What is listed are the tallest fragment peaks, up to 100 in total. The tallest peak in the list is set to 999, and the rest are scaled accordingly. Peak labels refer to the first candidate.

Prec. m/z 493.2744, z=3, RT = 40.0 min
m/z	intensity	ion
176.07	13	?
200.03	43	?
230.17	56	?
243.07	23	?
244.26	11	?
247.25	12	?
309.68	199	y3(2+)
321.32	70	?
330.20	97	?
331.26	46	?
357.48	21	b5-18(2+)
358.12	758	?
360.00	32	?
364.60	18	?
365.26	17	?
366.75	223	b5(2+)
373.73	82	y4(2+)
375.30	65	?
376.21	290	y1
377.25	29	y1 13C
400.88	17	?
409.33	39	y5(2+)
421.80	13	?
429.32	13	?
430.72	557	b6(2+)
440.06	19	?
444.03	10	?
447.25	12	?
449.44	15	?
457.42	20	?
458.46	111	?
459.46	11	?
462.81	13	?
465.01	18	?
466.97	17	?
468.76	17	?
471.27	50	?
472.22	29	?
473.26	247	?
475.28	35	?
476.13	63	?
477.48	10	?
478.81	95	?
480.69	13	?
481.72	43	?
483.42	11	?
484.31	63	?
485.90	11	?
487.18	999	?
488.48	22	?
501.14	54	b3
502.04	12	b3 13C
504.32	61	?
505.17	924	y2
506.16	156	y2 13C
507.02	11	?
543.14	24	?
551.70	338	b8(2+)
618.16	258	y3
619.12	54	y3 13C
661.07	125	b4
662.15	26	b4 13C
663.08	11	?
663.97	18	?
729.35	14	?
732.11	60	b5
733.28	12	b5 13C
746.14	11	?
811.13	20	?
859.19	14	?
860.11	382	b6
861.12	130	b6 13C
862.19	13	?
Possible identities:
1. (+229.16)-DGVC(+57.02)AQIEK(+229.16) | 99%
Mods: a TMT 6/10/11-plex tag on the N-terminus, carbamidomethylation on C4 and a TMT 6/10/11-plex tag on K9; Elemental formula: C57[13C]8H110N14[15N]2O20S; Theoretical neutral mass: 1476.8012 Da; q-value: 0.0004; Species: Mus musculus; Observed mass: 1476.801 Da; Order taken from the database: D1-V3

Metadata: Source species: Mus musculus. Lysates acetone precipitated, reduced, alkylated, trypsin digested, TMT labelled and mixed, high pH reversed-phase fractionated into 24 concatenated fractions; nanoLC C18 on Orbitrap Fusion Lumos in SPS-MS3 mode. Proteins were subjected to digestion with trypsin. Acquired with CID fragmentation. Fragment m/z values are accurate only to about 0.5.